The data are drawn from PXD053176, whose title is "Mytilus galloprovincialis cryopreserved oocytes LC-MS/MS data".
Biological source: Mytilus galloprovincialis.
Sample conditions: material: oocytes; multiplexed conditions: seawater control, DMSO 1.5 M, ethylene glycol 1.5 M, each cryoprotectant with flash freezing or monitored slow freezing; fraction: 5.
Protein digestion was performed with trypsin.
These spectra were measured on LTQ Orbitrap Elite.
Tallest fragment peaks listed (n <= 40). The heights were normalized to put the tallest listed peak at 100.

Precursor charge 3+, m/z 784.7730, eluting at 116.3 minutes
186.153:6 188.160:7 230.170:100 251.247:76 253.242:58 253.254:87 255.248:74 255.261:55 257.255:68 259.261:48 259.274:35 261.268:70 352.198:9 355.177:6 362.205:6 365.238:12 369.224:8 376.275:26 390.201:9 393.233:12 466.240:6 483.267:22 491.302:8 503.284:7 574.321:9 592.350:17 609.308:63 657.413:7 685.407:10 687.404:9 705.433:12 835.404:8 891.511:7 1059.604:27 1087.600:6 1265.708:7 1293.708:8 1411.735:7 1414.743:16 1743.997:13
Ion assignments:
376.275: y1
491.302: y2
592.350: y3
705.433: y4
891.511: y5
1059.604: y7
1743.997: y11
393.233: b1
609.308: b3
835.404: b5
1293.708: b7
365.238: a1
1265.708: a7
355.177: int. PAW
685.407: int. PETK(tmt)
230.170: intact tag
Interpretation: (tmt)-YTDPETK(tmt)PAWITDK(tmt) (very strong)
Formula: C100[13C]12H173N20[15N]3O31; Precursor mass error: -0.4 ppm; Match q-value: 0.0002; Observed mass: 2351.297 Da